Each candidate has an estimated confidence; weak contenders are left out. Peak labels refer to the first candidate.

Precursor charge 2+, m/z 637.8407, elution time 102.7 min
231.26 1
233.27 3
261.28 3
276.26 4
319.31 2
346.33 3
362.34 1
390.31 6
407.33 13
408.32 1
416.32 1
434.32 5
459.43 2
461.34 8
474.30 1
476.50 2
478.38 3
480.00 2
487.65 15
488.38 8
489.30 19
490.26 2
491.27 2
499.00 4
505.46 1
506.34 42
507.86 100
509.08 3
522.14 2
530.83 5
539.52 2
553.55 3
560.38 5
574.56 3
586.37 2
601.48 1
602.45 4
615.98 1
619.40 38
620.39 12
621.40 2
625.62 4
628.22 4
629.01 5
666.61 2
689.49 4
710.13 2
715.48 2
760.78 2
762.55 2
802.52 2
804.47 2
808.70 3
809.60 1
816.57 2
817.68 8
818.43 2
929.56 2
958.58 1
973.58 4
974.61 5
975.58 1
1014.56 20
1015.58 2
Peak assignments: 233.27 = a2, 261.28 = b2, 346.33 = y3, 507.86 = y9 2+, 560.38 = y5, 629.01 = precursor-H2O 2+, 689.49 = y6, 929.56 = b8, 1014.56 = y9, 1015.58 = y9 isotope
Matches:
1. FLPDLETIGNR [0.99]
Mods: none; Formula: C57H91N15O18; Theoretical neutral mass: 1273.6667 Da; Mass error: +0.2 ppm; Explained intensity: 35%; Cleavages seen: 4 of 10; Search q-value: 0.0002; Residues the ladder does not order: F1-L2, P3-L5, T7-I8, G9-R11

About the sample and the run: Derived from Magallana gigas. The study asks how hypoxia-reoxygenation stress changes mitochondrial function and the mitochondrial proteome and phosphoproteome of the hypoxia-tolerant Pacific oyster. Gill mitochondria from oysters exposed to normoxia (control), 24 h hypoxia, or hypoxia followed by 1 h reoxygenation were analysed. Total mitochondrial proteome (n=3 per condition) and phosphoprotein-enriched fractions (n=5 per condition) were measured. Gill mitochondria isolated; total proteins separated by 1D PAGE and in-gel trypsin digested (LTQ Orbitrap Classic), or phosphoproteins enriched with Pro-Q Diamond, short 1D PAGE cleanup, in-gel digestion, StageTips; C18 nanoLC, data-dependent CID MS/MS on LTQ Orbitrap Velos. Conditions of this sample: material: gill mitochondria; extract: phosphoprotein-enriched mitochondrial proteins. For digestion, trypsin was used. The method of fragmentation was CID. Fragment tolerance: 0.5 m/z.